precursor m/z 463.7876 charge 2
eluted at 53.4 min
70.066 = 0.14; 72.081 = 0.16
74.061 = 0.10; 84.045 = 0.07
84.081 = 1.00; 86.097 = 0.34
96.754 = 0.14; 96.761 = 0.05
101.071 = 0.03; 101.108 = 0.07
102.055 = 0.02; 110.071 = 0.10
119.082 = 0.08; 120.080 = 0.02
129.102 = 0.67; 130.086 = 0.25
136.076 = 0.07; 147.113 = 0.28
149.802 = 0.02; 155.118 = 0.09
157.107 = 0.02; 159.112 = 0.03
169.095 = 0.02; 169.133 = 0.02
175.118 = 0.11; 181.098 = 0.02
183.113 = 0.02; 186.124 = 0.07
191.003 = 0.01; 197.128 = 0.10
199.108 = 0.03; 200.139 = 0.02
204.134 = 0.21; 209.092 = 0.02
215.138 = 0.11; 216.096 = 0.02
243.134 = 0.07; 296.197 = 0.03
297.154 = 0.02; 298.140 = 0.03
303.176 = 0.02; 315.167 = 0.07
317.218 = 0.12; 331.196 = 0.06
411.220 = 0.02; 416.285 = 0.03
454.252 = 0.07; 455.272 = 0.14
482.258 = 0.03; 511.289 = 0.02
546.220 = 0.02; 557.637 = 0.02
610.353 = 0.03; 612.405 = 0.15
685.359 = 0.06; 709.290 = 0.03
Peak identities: 147.113 [y1] | 204.134 [y2] | 317.218 [y3] | 416.285 [y4] | 612.405 [y6] | 200.139 [b2] | 315.167 [b3] | 511.289 [b5] | 610.353 [b6] | 129.102 [y1-H2O] | 130.086 [y1-NH3] | 186.124 [y2-H2O] | 183.113 [b2-NH3] | 297.154 [b3-H2O] | 298.140 [b3-NH3] | 101.108 [a1] | 455.272 [p-NH3++] | 296.197 [internal PVV] | 411.220 [internal DPVV] | 70.066 [imm(P)] | 72.081 [imm(V)] | 84.081 [imm(K-NH3)] | 86.097 [imm(L/I)]
Top candidate: KADPVVLGK 99%
Modified residues: none; Chemical formula: C42H75N11O12; Monoisotopic mass: 925.5597 Da; Precursor error: +1.1 ppm; Explained intensity: 70%; Bonds covered: 6 of 8; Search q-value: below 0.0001; Neutral mass: 925.561 Da; Stretches of unproven order: K1-A2, P4-V5

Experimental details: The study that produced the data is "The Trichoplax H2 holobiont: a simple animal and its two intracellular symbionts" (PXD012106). Organism(s): Trichoplax sp. H2. Sample conditions: material: whole animals. The peptides come from proteins digested with trypsin. Data were collected with HCD fragmentation on Q Exactive.